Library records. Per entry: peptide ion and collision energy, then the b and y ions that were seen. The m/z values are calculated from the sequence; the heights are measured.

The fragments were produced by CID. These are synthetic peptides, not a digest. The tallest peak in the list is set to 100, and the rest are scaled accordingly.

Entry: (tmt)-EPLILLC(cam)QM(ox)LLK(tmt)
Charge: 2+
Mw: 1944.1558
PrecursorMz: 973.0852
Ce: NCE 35
ms2:
  359.213: 49.0  # b1
  376.276: 41.8  # y1
  456.266: 7.1  # b2
  489.360: 29.6  # y2
  569.350: 26.5  # b3
  575.830: 6.1  # y7^2
  602.444: 37.7  # y3
  682.434: 51.0  # b4
  749.479: 14.3  # y4
  793.982: 67.3  # y11^2
  795.518: 27.5  # b5
  877.538: 5.1  # y5
  908.602: 75.5  # b6
  1037.568: 43.9  # y6
  1068.632: 12.2  # b7
  1150.653: 26.5  # y7
  1196.691: 9.2  # b8
  1263.737: 29.6  # y8
  1376.821: 10.2  # y9
  1456.811: 13.3  # b10
  1569.895: 53.1  # b11
  1586.958: 100.0  # y11

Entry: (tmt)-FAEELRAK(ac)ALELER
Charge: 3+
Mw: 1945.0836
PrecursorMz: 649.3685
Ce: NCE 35
ms2:
  377.239: 4.0  # b1
  417.246: 7.0  # y3
  448.276: 3.0  # b2
  488.277: 4.0  # b6^2
  546.288: 3.0  # y4
  564.330: 2.0  # y9^2
  577.318: 12.0  # b3
  608.848: 7.0  # b8^2
  620.872: 100.0  # y10^2
  659.372: 3.0  # y5
  685.394: 11.0  # y11^2
  700.909: 10.0  # b10^2
  706.361: 36.0  # b4
  730.409: 7.0  # y6
  749.915: 1.0  # y12^2
  765.430: 42.0  # b11^2
  785.433: 9.0  # y13^2
  819.445: 2.0  # b5
  821.972: 10.0  # b12^2
  886.493: 50.0  # b13^2
  900.515: 3.0  # y7
  971.552: 5.0  # y8
  1046.583: 3.0  # b7

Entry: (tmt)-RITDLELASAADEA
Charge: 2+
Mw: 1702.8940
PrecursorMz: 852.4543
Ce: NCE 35
ms2:
  386.271: 1.0  # b1
  535.824: 6.0  # b7^2
  563.231: 2.0  # y6
  571.343: 10.0  # b8^2
  600.403: 2.0  # b3
  614.859: 5.0  # b9^2
  650.377: 11.0  # b10^2
  685.896: 15.0  # b11^2
  715.430: 16.0  # b4
  743.409: 100.0  # b12^2
  747.352: 1.0  # y8
  807.930: 46.0  # b13^2
  828.514: 3.0  # b5
  957.557: 8.0  # b6
  989.479: 2.0  # y10
  1070.641: 5.0  # b7
  1141.678: 8.0  # b8
  1228.710: 3.0  # b9
  1299.747: 2.0  # b10
  1370.784: 2.0  # b11

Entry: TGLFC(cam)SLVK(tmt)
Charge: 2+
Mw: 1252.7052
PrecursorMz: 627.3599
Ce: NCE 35
ms2:
  272.160: 12.0  # b3
  376.276: 100.0  # y1
  418.249: 3.0  # y5^2
  419.229: 9.0  # b4
  475.344: 88.0  # y2
  491.783: 23.0  # y6^2
  548.325: 6.0  # y7^2
  576.836: 6.0  # y8^2
  579.260: 14.0  # b5
  588.428: 23.0  # y3
  666.292: 6.0  # b6
  675.460: 44.0  # y4
  779.376: 22.0  # b7
  835.491: 35.0  # y5
  878.444: 30.0  # b8
  982.559: 9.0  # y6
  1095.643: 2.0  # y7

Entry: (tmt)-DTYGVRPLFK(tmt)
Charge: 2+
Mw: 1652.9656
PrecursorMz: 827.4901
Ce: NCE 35
ms2:
  345.197: 3.0  # b1
  376.276: 7.0  # y1
  446.245: 1.0  # b2
  523.344: 4.0  # y2
  604.871: 3.0  # y8^2
  609.308: 1.0  # b3
  639.856: 2.0  # b9^2
  655.395: 100.0  # y9^2
  666.330: 3.0  # b4
  733.481: 13.0  # y4
  765.398: 3.0  # b5
  889.582: 3.0  # y5
  921.499: 6.0  # b6
  1045.672: 3.0  # y7
  1208.735: 2.0  # y8
  1278.704: 2.0  # b9
  1309.783: 4.0  # y9

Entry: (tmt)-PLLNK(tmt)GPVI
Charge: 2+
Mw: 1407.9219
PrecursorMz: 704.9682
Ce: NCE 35
ms2:
  231.170: 3.4  # y2
  385.245: 3.4  # y4
  428.776: 3.4  # y6^2
  440.307: 13.8  # b2
  485.318: 3.4  # y7^2
  512.850: 29.3  # b5^2
  541.360: 27.6  # b6^2
  553.391: 20.7  # b3
  589.887: 25.9  # b7^2
  639.421: 100.0  # b8^2
  667.434: 96.5  # b4
  742.502: 13.8  # y5
  856.545: 29.3  # y6
  969.629: 22.4  # y7
  1024.692: 3.4  # b5
  1081.713: 3.4  # b6
  1082.714: 3.4  # y8
  1178.766: 6.9  # b7